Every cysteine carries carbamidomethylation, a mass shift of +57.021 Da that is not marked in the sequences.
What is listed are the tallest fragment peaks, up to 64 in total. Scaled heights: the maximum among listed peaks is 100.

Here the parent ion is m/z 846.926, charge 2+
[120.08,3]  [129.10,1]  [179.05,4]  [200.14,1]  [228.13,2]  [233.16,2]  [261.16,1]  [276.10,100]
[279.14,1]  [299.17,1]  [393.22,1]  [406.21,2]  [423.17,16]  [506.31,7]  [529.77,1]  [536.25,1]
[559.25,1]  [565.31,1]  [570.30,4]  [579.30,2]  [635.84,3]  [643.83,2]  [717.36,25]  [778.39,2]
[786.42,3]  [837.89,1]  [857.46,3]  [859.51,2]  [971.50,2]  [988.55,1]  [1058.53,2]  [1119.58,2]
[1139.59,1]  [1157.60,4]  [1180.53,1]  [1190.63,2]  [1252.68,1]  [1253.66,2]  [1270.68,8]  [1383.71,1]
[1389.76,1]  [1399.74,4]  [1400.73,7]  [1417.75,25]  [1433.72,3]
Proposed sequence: NLAMEKVANSVLFPC
Match probability: 99%
Mods: only the fixed ones; Chemical formula: C74H121N19O22S2; Bonds covered: 11 of 14; Order not shown by the fragments: N1-L2, M4-E5, K6-V7
Peak annotations: 276.10 y2, 1417.75 b13, 423.17 y3, 1270.68 b12, 1400.73 b13-NH3, 1157.60 b11, 1399.74 b13-H2O, 179.05 y1, 570.30 b11-H2O++, 786.42 b7, 635.84 b12++, 857.46 b8, 120.08 immonium F, 579.30 b11++, 228.13 b2, 1253.66 b12-NH3, 971.50 b9, 1058.53 b10, 233.16 internal LF-CO, 299.17 b3, 200.14 a2, 536.25 y4, 529.77 b10++, 1389.76 a13, 1139.59 b11-H2O, 559.25 b5, 1252.68 b12-H2O, 261.16 internal LF

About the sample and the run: Recorded for this sample: run type: standard. Fragmentation was carried out by HCD. The sample consists of synthetic peptides.